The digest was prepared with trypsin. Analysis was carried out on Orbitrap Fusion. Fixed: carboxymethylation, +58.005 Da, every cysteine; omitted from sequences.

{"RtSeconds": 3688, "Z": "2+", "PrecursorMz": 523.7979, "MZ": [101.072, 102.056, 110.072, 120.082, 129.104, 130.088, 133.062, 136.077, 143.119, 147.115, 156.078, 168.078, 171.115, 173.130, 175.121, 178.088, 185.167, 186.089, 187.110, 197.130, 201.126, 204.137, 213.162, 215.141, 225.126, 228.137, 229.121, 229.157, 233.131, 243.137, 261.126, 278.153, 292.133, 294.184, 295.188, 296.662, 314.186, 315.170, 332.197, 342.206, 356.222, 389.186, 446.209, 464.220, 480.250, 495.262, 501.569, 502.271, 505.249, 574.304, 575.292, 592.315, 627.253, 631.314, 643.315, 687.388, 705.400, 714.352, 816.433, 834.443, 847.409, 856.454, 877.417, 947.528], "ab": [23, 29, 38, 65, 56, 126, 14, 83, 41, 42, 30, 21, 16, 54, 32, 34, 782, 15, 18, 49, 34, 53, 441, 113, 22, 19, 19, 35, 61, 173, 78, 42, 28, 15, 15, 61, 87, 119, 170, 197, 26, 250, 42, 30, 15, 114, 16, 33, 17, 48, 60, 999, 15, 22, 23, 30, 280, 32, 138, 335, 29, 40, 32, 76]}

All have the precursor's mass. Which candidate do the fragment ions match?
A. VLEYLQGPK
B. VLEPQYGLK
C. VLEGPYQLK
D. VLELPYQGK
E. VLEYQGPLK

Answer: D, VLELPYQGK. Match counts for b and y ions: 6 for A, 6 for B, 6 for C, 11 for D and 6 for E.

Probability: 0.99
Ion assignments: y5 = 592.315, a2 = 185.167, b2 = 213.162, y7 = 834.443, y6 = 705.400, internal PYQ = 389.186, b3 = 342.206, internal LE = 243.137, y3 = 332.197, y7-H2O = 816.433, y1-NH3 = 130.088, y3-NH3 = 315.170, y4 = 495.262, internal LE-CO = 215.141, y3-H2O = 314.186, Imm-Y = 136.077, internal PY = 261.126, y8 = 947.528, internal PY-CO = 233.131, y5^2 = 296.662, y5-NH3 = 575.292, y1-H2O = 129.104, y2 = 204.137, internal PYQG = 446.209, y1 = 147.115, internal LPYQ = 502.271, Imm-E = 102.056, internal YQ = 292.133, internal LEL = 356.222, Imm-Q = 101.072, internal LE-H2O = 225.126, y2-NH3 = 187.110, internal QG = 186.089